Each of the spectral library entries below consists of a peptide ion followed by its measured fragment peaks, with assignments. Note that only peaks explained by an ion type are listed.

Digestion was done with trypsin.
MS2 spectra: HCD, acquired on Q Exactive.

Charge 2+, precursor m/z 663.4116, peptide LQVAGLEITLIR
101.071 3 imm(Q)
102.055 1 imm(E)
143.118 8 VA-28 internal
171.113 4 VA internal
175.119 10 y1
187.144 2 IT-28 internal
197.128 2 IT-18 internal
200.139 4 QV-28 internal
214.155 5 a2
215.139 2 IT internal
225.123 17 b2-17
228.135 5 QV internal
242.150 100 b2
288.203 3 y2
299.172 3 QVA internal
313.224 3 a3
324.193 2 b3-17
341.219 25 b3
384.263 2 y3-17
401.287 3 y3
412.257 4 b4
452.248 2 b5-17
469.278 1 b5
502.334 6 y4
597.865 8 y11-18(2+)
615.419 9 y5
744.461 19 y6
857.545 8 y7
914.567 47 y8
985.604 62 y9
1084.673 72 y10
1195.704 4 y11-17
How sure: high, 99%